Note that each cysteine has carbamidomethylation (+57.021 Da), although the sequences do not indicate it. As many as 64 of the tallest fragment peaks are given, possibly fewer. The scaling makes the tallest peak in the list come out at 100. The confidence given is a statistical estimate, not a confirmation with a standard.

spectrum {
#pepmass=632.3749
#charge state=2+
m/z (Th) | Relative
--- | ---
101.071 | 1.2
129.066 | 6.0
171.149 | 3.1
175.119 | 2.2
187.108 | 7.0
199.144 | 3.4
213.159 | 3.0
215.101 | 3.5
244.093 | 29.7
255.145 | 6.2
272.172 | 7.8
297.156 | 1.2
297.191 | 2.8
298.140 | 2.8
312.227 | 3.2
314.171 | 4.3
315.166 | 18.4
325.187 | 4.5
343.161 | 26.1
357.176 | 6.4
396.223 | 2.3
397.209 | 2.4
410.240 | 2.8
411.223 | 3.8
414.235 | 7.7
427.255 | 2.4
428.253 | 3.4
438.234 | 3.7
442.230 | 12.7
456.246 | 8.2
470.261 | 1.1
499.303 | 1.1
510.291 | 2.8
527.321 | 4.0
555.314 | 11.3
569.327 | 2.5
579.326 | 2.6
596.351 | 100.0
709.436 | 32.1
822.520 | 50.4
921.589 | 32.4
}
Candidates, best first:
#1 GADVVLIPAGVPR (confidence 99%)
Modifications: none | Chemical formula: C57H98N16O16 | Precursor mass error: +0.5 ppm | Share of listed intensity explained: 89% | Bond coverage: 9 of 12 | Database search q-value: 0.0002 | Neutral mass: 1262.735 Da
Assignments:
* 101.071 = a2
* 129.066 = b2
* 171.149 = int. VV-CO
* 175.119 = y1
* 187.108 = int. DV-CO
* 199.144 = int. VV
* 213.159 = int. VL
* 215.101 = int. DV
* 244.093 = b3
* 255.145 = y2-NH3
* 272.172 = y2
* 312.227 = int. VVL
* 314.171 = int. DVV
* 315.166 = a4
* 325.187 = int. PAGV
* 343.161 = b4
* 414.235 = a5
* 427.255 = int. DVVL
* 442.230 = b5
* 499.303 = y5
* 527.321 = a6
* 555.314 = b6
* 579.326 = y6-NH3
* 596.351 = y6
* 709.436 = y7
* 822.520 = y8
* 921.589 = y9

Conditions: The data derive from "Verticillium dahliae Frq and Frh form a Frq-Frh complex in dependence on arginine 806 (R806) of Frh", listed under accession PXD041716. Species of origin: Verticillium dahliae JR2. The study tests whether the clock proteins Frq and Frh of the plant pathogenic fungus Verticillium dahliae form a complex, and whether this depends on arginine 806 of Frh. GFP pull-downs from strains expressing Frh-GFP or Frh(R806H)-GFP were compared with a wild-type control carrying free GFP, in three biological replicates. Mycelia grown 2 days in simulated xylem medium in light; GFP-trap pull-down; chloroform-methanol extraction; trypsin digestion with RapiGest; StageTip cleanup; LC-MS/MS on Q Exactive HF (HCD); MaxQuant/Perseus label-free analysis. Recorded for this sample: strain: JR2; material: mycelium; medium: simulated xylem medium; time: 2 days; extract: GFP pull-down eluate. Digestion of the proteins employed trypsin. MS instrument: Q Exactive HF. Processing: isotope clusters collapsed and converted to charge 1; other peaks left as measured.